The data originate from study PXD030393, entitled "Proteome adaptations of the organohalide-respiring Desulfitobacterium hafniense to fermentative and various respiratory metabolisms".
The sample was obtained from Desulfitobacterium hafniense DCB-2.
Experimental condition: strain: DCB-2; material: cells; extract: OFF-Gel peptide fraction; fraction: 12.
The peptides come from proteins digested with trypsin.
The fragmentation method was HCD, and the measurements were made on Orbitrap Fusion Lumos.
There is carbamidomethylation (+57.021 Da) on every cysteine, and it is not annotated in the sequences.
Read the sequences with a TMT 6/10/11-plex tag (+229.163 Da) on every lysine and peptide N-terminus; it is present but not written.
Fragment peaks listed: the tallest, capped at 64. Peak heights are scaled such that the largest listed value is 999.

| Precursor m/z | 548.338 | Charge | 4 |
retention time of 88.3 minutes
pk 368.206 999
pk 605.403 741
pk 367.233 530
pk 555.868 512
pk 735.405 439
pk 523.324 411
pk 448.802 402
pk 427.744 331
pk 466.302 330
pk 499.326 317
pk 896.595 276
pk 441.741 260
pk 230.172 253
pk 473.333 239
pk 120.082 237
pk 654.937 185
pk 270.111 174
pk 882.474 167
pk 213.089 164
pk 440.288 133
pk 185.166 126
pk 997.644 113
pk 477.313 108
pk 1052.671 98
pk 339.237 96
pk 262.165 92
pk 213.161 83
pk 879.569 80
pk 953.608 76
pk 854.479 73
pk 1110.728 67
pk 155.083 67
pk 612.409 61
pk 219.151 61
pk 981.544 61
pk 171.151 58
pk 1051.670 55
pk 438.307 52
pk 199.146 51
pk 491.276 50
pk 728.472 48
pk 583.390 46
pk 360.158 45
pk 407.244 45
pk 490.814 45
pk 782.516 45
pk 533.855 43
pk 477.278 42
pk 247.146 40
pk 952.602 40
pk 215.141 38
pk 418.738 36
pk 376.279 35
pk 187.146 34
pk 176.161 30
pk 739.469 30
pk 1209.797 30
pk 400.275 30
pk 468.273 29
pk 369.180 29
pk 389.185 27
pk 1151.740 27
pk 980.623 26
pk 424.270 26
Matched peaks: {"376.279": "y1 +K", "473.333": "y2 +P", "400.275": "y5++ +GIR", "896.595": "y6 +P", "448.802": "y6++", "997.644": "y7 +T", "499.326": "y7++", "1110.728": "y8 +I", "555.868": "y8++", "1209.797": "y9 +V", "605.403": "y9++", "654.937": "y10++ +V", "728.472": "y11++ +F", "367.233": "b1 +H", "466.302": "b2 +V", "523.324": "b3 +G", "262.165": "b3++", "735.405": "b5 +PD", "368.206": "b5++", "882.474": "b6 +F", "441.741": "b6++", "981.544": "b7 +V", "491.276": "b7++", "612.409": "y3-NH3", "782.516": "y5-NH3", "879.569": "y6-NH3", "440.288": "y6-NH3++", "980.623": "y7-NH3", "490.814": "y7-NH3++", "339.237": "a1", "438.307": "a2", "854.479": "a6", "155.083": "GP internal", "171.151": "VV-CO internal", "185.166": "VI-CO internal", "187.146": "IT-CO internal", "199.146": "VV internal", "213.089": "PD internal", "213.161": "VI internal", "215.141": "IT internal", "219.151": "FV-CO internal", "247.146": "FV internal", "270.111": "GPD internal", "360.158": "PDF internal", "369.180": "VGPD internal", "424.270": "PGIR internal", "120.082": "Imm-F", "230.172": "intact tag"}
Peptide matches:
#1 HVGPDFVVITPGIRPK | confident
Formula: C97[13C]8H170N24[15N]2O24 | From protein: Orotidine 5'-phosphate decarboxylase (pyrF, B8FT07) | Position in protein: 182-197 | Species: Desulfitobacterium hafniense | Observed mass: 2189.323 Da | Order taken from the database: P4-D5, G12-R14